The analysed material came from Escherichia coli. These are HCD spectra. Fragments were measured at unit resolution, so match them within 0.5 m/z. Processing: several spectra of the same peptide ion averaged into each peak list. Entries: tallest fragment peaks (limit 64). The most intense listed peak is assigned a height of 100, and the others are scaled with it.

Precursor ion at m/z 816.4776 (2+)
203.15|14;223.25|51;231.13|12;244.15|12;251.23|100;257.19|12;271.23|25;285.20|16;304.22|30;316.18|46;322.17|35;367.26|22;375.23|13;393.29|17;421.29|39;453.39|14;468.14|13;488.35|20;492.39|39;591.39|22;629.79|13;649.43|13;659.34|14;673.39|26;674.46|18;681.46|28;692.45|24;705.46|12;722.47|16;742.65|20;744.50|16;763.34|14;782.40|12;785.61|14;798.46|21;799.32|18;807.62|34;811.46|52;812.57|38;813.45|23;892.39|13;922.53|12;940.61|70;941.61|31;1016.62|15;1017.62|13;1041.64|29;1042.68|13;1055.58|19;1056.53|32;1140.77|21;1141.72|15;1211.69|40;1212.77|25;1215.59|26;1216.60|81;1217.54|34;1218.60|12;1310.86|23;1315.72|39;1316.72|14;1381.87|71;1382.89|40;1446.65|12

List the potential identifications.
- HLAVAVTPVAGQLDLK (confidence 95%)

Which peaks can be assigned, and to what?
223.25 = a2 | 251.23 = b2 | 304.22 = b3-H2O | 322.17 = b3 | 375.23 = y3 | 393.29 = a4 | 421.29 = b4 | 488.35 = y4 | 492.39 = b5 | 591.39 = b6 | 673.39 = y6 | 692.45 = b7 | 744.50 = y7 | 807.62 = precursor-H2O²⁺ | 922.53 = y9-H2O | 940.61 = y9 | 941.61 = y9 13C | 1016.62 = b11 | 1041.64 = y10 | 1042.68 = y10 13C | 1140.77 = y11 | 1141.72 = y11 13C | 1211.69 = y12 | 1212.77 = y12 13C | 1310.86 = y13 | 1381.87 = y14 | 1382.89 = y14 13C